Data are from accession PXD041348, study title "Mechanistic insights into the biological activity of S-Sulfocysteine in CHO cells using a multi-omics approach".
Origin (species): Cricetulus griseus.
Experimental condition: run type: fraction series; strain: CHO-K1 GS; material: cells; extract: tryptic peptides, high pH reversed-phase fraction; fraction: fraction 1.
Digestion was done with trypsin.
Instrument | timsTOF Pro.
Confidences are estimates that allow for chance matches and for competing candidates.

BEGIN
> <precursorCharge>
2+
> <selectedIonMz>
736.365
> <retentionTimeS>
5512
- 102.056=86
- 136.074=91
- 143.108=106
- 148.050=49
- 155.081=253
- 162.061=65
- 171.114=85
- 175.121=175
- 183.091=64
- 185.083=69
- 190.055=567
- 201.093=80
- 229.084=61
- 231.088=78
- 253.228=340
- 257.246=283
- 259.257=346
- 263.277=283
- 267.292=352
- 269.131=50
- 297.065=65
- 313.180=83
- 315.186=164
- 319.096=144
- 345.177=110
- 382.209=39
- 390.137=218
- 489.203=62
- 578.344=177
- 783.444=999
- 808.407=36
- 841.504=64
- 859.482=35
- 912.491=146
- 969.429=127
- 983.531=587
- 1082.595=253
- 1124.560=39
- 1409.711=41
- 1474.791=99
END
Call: [+42.0106]-M[+15.9949]EAVAEPGNLAGVR - 99%
Modified residues: acetylation on the N-terminus and oxidation on M1
Elemental formula: C61H102N18O22S
Cleavages seen: 7 of 13
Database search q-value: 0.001
Order not shown by the fragments: P7-V13
Ions assigned:
- 102.056: imm E
- 155.081: internal-PG
- 162.061: a(1)+
- 171.114: internal-AV
- 175.121: y(1)+
- 190.055: b(1)+
- 319.096: b(2)+
- 382.209: internal-PGNL
- 390.137: b(3)+
- 489.203: b(4)+
- 783.444: y(8)+
- 912.491: y(9)+
- 983.531: y(10)+
- 1082.595: y(11)+